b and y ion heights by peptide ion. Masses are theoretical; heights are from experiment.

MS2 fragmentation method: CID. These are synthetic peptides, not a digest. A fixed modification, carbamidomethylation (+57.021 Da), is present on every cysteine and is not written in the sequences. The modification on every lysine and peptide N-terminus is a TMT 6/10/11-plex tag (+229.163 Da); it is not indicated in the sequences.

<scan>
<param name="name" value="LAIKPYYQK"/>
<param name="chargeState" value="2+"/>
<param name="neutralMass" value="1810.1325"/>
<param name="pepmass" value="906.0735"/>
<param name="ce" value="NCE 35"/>
<mz>343.254 376.276 414.291 415.734 504.334 527.375 642.889 654.410 667.398 699.431 718.439 734.950 830.461 884.633 927.514 981.686 1144.749 1284.772 1307.813 1397.856 1435.871 1468.893</mz>
<rel>13 12 19 3 6 13 21 3 14 13 7 34 8 80 100 1 5 22 6 10 7 15</rel>
<ann>"b(1)" "y(1)" "b(2)" "y(4)++" "y(2)" "b(3)" "y(6)++" "b(7)++" "y(3)" "y(7)++" "b(8)++" "y(8)++" "y(4)" "b(4)" "y(5)" "b(5)" "b(6)" "y(6)" "b(7)" "y(7)" "b(8)" "y(8)"</ann>
</scan>

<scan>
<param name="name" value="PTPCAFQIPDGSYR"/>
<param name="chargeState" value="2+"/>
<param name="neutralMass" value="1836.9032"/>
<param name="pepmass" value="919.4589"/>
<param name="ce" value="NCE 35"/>
<mz>338.182 428.271 482.236 577.285 597.263 657.301 685.354 694.315 756.391 807.400 903.460 935.458 1031.518 1082.526 1144.602 1153.564 1313.594 1356.682 1410.647 1413.703 1500.735 1511.695 1663.799</mz>
<rel>2 19 100 1 2 3 6 35 11 11 11 4 44 9 56 7 4 83 47 2 2 4 9</rel>
<ann>"y(2)" "b(2)" "y(4)" "y(10)++" "y(5)" "y(11)++" "b(4)" "y(6)" "b(5)" "y(7)" "b(6)" "y(8)" "b(7)" "y(9)" "b(8)" "y(10)" "y(11)" "b(10)" "y(12)" "b(11)" "b(12)" "y(13)" "b(13)"</ann>
</scan>

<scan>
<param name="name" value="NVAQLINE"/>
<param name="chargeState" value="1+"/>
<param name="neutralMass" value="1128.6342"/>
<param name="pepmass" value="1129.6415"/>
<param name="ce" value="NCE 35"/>
<mz>344.213 443.282 514.319 642.377 755.461 868.545 982.588</mz>
<rel>5 14 18 50 86 100 44</rel>
<ann>"b(1)" "b(2)" "b(3)" "b(4)" "b(5)" "b(6)" "b(7)"</ann>
</scan>

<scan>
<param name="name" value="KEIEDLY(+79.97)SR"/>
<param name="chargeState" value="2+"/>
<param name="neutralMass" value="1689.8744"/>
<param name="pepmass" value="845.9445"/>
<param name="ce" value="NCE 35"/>
<mz>479.802 488.213 505.181 537.316 587.428 593.858 618.265 715.373 716.471 733.292 758.889 829.555 862.334 958.597 975.418 1073.624 1104.461 1186.708 1429.738 1516.770</mz>
<rel>2 1 5 12 13 7 79 7 25 21 8 11 2 25 19 100 4 7 2 3</rel>
<ann>"b(4)++" "y(7)++" "y(3)" "b(5)++" "b(1)" "b(6)++" "y(4)" "b(7)++" "b(2)" "y(5)" "b(8)++" "b(3)" "y(6)" "b(4)" "y(7)" "b(5)" "y(8)" "b(6)" "b(7)" "b(8)"</ann>
</scan>

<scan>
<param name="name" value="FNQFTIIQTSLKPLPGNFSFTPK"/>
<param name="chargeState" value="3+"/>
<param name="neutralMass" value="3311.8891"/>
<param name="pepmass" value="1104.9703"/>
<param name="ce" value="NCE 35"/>
<mz>376.276 473.328 491.282 574.376 612.335 619.340 717.403 721.445 766.409 808.477 867.456 896.032 940.556 955.545 980.540 989.082 996.090 1045.624 1046.614 1069.588 1093.624 1094.151 1110.643 1126.609 1167.185 1179.683 1221.683 1223.662 1253.217 1274.251 1296.733 1322.731 1347.785 1370.267 1409.763 1411.815 1420.791 1433.799 1468.836 1522.847 1791.057</mz>
<rel>6 24 1 5 2 4 2 3 7 8 8 4 100 4 15 1 6 24 35 3 4 2 1 3 5 5 5 40 5 6 3 4 6 3 4 3 15 30 1 2 1</rel>
<ann>"y(1)" "y(2)" "b(2)" "y(3)" "y(9)++" "b(3)" "y(11)++" "y(4)" "b(4)" "y(5)" "b(5)" "y(12)++" "b(12)++" "y(6)" "b(6)" "b(13)++" "y(14)++" "b(14)++" "y(15)++" "y(7)" "b(7)" "b(15)++" "y(16)++" "y(8)" "y(17)++" "b(17)++" "b(8)" "y(9)" "b(18)++" "y(19)++" "b(19)++" "b(9)" "y(20)++" "b(20)++" "b(10)" "y(21)++" "b(21)++" "y(11)" "y(22)++" "b(11)" "y(12)"</ann>
</scan>

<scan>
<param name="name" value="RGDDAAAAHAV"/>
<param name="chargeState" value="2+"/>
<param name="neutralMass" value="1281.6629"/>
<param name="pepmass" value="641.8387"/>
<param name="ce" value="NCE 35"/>
<mz>326.182 386.271 397.219 408.214 443.293 468.257 479.251 539.294 547.781 558.320 583.299 610.331 673.347 725.358 744.384 815.421 886.458 897.406 957.495 1094.554</mz>
<rel>10 2 3 1 2 4 25 13 96 16 100 31 37 8 4 6 13 2 60 1</rel>
<ann>"y(3)" "b(1)" "y(4)" "b(6)++" "b(2)" "y(5)" "b(8)++" "y(6)" "b(9)++" "b(3)" "b(10)++" "y(7)" "b(4)" "y(8)" "b(5)" "b(6)" "b(7)" "y(10)" "b(8)" "b(9)"</ann>
</scan>

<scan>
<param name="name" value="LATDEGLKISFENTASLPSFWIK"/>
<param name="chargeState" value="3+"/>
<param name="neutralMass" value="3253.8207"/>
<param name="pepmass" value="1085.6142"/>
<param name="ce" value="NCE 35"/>
<mz>343.254 376.276 489.360 515.339 630.366 643.890 675.439 700.432 743.948 759.409 816.430 817.482 822.508 882.003 884.977 909.540 928.493 929.514 939.025 985.035 989.549 1006.592 1025.067 1068.583 1119.676 1125.125 1163.664 1173.651 1206.708 1217.167 1220.206 1248.717 1277.745 1286.772 1290.702 1313.238 1370.752 1378.793 1383.741 1399.856 1421.276 1440.283 1456.794 1492.836 1633.957 1762.999 1768.947 1855.979</mz>
<rel>2 15 6 2 19 19 9 13 6 6 4 11 6 21 4 11 11 9 28 6 45 100 47 32 13 38 11 4 21 2 2 17 15 6 2 17 6 6 9 4 6 6 11 13 2 4 2 4</rel>
<ann>"b(1)" "y(1)" "y(2)" "b(3)" "b(4)" "b(8)++" "y(3)" "b(9)++" "b(10)++" "b(5)" "b(6)" "b(11)++" "y(4)" "b(12)++" "y(13)++" "y(5)" "y(14)++" "b(7)" "b(13)++" "y(15)++" "b(14)++" "y(6)" "b(15)++" "b(16)++" "y(7)" "b(17)++" "y(16)++" "b(18)++" "y(8)" "b(19)++" "y(17)++" "y(18)++" "y(9)" "b(8)" "b(20)++" "y(19)++" "y(20)++" "y(10)" "b(21)++" "b(9)" "y(21)++" "b(22)++" "y(22)++" "y(11)" "b(11)" "b(12)" "y(13)" "y(14)"</ann>
</scan>

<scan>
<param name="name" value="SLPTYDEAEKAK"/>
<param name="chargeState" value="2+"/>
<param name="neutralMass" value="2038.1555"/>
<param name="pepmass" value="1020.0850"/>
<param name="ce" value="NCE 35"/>
<mz>317.202 376.276 430.286 447.313 567.350 628.387 706.395 791.450 796.932 804.571 805.445 906.477 933.613 1004.650 1035.520 1106.557 1133.693 1235.599 1248.720 1411.783 1512.831 1592.857 1609.884 1663.894 1722.968</mz>
<rel>16 46 47 8 26 6 7 21 8 38 100 69 20 27 7 7 51 12 16 7 2 9 26 4 3</rel>
<ann>"b(1)" "y(1)" "b(2)" "y(2)" "y(6)++" "b(4)" "y(8)++" "b(5)" "b(10)++" "y(3)" "y(10)++" "b(6)" "y(4)" "y(5)" "b(7)" "b(8)" "y(6)" "b(9)" "y(7)" "y(8)" "y(9)" "b(10)" "y(10)" "b(11)" "y(11)"</ann>
</scan>

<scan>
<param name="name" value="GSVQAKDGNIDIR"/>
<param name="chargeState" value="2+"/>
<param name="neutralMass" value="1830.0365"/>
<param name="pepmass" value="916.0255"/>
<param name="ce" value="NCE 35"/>
<mz>288.203 374.224 473.292 572.840 601.351 672.388 679.883 687.378 772.933 802.405 828.970 1029.646 1144.673 1159.663 1230.700 1315.737 1358.759 1428.821 1543.848 1544.859 1656.932</mz>
<rel>32 1 3 3 4 1 1 52 11 12 4 4 67 4 3 5 3 3 100 51 8</rel>
<ann>"y(2)" "b(2)" "b(3)" "b(7)++" "b(4)" "b(5)" "y(10)++" "y(6)" "y(12)++" "y(7)" "b(12)++" "b(6)" "b(7)" "y(8)" "y(9)" "b(9)" "y(10)" "b(10)" "b(11)" "y(12)" "b(12)"</ann>
</scan>

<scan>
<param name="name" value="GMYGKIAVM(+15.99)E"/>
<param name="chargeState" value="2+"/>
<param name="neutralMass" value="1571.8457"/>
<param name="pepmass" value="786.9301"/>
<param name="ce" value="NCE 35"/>
<mz>287.192 295.096 394.164 418.232 465.201 498.291 554.833 578.285 581.295 590.352 638.317 639.886 643.838 713.404 935.543 992.565 995.575 1108.659 1155.628 1179.696 1278.764 1286.669</mz>
<rel>1 2 1 3 2 10 17 1 5 32 5 100 6 32 1 6 3 5 5 5 4 1</rel>
<ann>"b(1)" "y(2)" "y(3)" "b(2)" "y(4)" "b(5)++" "b(6)++" "y(5)" "b(3)" "b(7)++" "b(4)" "b(8)++" "y(9)++" "b(9)++" "y(6)" "y(7)" "b(5)" "b(6)" "y(8)" "b(7)" "b(8)" "y(9)"</ann>
</scan>

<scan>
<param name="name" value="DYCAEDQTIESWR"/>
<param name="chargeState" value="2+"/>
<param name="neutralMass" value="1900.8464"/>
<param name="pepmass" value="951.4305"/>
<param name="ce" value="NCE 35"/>
<mz>345.197 361.198 448.230 508.260 577.273 668.291 690.357 739.328 779.336 791.405 868.371 919.463 983.398 1034.490 1111.456 1163.533 1212.504 1234.570 1325.588 1394.600 1454.631 1541.663 1557.664 1727.742</mz>
<rel>17 2 20 10 10 15 5 12 3 9 25 100 95 19 11 12 9 14 8 9 18 3 19 4</rel>
<ann>"b(1)" "y(2)" "y(3)" "b(2)" "y(4)" "b(3)" "y(5)" "b(4)" "y(12)++" "y(6)" "b(5)" "y(7)" "b(6)" "y(8)" "b(7)" "y(9)" "b(8)" "y(10)" "b(9)" "y(11)" "b(10)" "b(11)" "y(12)" "b(12)"</ann>
</scan>

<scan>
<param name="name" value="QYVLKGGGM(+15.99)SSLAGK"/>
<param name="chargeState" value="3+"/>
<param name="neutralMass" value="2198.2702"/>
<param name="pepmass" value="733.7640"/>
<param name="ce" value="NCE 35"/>
<mz>433.297 504.334 521.292 545.855 602.876 620.361 704.450 790.466 791.482 791.937 848.479 921.532</mz>
<rel>33 67 33 67 100 33 33 100 67 33 33 67</rel>
<ann>"y(2)" "y(3)" "b(2)" "b(5)++" "b(7)++" "b(3)" "y(5)" "y(12)++" "y(6)" "b(11)++" "b(12)++" "y(14)++"</ann>
</scan>

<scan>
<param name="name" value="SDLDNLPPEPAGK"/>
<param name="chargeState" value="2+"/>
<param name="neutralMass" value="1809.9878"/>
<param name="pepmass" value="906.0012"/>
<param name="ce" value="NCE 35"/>
<mz>376.276 432.229 433.297 462.771 504.334 545.313 601.387 660.340 730.430 774.383 827.482 887.467 924.535 984.520 1037.619 1151.662 1210.615 1266.689 1378.705 1379.773 1435.727</mz>
<rel>4 10 6 2 1 3 37 36 5 30 14 64 100 4 6 19 15 2 2 6 1</rel>
<ann>"y(1)" "b(2)" "y(2)" "y(7)++" "y(3)" "b(3)" "y(4)" "b(4)" "y(5)" "b(5)" "y(6)" "b(6)" "y(7)" "b(7)" "y(8)" "y(9)" "b(9)" "y(10)" "b(11)" "y(11)" "b(12)"</ann>
</scan>